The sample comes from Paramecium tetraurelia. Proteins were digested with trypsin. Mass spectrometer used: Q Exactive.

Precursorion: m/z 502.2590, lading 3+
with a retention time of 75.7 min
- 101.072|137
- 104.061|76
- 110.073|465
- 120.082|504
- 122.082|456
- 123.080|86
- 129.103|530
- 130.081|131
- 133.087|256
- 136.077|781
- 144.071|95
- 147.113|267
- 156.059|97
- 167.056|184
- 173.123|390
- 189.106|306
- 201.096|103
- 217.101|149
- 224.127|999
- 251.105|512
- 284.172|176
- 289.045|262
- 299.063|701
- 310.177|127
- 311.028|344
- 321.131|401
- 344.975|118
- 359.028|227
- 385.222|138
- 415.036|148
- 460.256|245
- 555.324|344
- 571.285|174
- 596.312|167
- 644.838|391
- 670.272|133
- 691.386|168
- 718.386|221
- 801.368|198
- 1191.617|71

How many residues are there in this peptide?
It has 13 residues.

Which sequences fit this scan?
{"ICPPTFQYGLTHK": 0.99}

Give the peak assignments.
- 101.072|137 immonium Q
- 104.061|76 none
- 110.073|465 immonium H
- 120.082|504 immonium F
- 122.082|456 none
- 123.080|86 none
- 129.103|530 y1-18
- 130.081|131 none
- 133.087|256 none
- 136.077|781 immonium Y
- 144.071|95 none
- 147.113|267 y1
- 156.059|97 none
- 167.056|184 none
- 173.123|390 none
- 189.106|306 a2
- 201.096|103 none
- 217.101|149 b2
- 224.127|999 none
- 251.105|512 none
- 284.172|176 y2
- 289.045|262 none
- 299.063|701 none
- 310.177|127 none
- 311.028|344 none
- 321.131|401 none
- 344.975|118 none
- 359.028|227 none
- 385.222|138 y3
- 415.036|148 none
- 460.256|245 none
- 555.324|344 y5
- 571.285|174 internal-PPTFQ
- 596.312|167 y10^2+
- 644.838|391 y11^2+
- 670.272|133 none
- 691.386|168 none
- 718.386|221 y6
- 801.368|198 none
- 1191.617|71 y10

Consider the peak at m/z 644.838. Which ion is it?
The signal at m/z 644.838 is annotated y11^2+: the last 11 residues (PPTFQYGLTHK), charge 2+.

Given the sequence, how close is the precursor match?
The computed m/z is 502.2588; the error is therefore +0.5 ppm.

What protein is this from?
lipid-A-disaccharide synthase (GSPATT00037532001, A0CE79), residues 129 to 141; it is shared, with other genes numbering 2.

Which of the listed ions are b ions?
b2.